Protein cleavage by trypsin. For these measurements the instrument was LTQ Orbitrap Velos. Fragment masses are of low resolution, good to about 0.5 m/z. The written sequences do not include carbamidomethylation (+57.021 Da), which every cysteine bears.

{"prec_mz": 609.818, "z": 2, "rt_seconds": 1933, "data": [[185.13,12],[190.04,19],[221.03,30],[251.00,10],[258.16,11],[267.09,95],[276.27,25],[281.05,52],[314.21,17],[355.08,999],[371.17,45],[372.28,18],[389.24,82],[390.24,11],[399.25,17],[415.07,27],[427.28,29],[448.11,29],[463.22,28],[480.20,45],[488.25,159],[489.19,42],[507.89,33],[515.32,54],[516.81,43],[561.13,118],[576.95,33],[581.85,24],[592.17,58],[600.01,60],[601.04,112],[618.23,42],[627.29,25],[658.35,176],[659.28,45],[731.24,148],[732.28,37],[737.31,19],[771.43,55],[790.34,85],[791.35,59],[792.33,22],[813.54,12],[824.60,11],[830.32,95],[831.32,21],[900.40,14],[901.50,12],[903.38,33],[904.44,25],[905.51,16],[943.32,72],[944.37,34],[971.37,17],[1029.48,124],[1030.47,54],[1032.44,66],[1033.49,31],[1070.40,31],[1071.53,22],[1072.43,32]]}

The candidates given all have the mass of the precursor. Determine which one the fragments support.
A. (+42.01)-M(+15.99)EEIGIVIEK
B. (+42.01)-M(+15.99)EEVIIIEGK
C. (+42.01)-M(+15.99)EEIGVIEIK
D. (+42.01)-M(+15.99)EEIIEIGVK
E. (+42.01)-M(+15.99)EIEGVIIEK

Answer A: (+42.01)-M(+15.99)EEIGIVIEK. Matched b and y ions: 17 for A, 7 for B, 13 for C, 9 for D and 13 for E.

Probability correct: 99%
Peak assignments:
m/z 371.17: y3-H2O
m/z 389.24: y3
m/z 390.24: y3 13C
m/z 448.11: b3
m/z 488.25: y4
m/z 489.19: y4 13C
m/z 515.32: y9++
m/z 561.13: b4
m/z 601.04: prec-H2O++
m/z 618.23: b5
m/z 658.35: y6
m/z 659.28: y6 13C
m/z 731.24: b6
m/z 732.28: b6 13C
m/z 771.43: y7
m/z 830.32: b7
m/z 831.32: b7 13C
m/z 943.32: b8
m/z 944.37: b8 13C
m/z 1029.48: y9
m/z 1030.47: y9 13C
m/z 1072.43: b9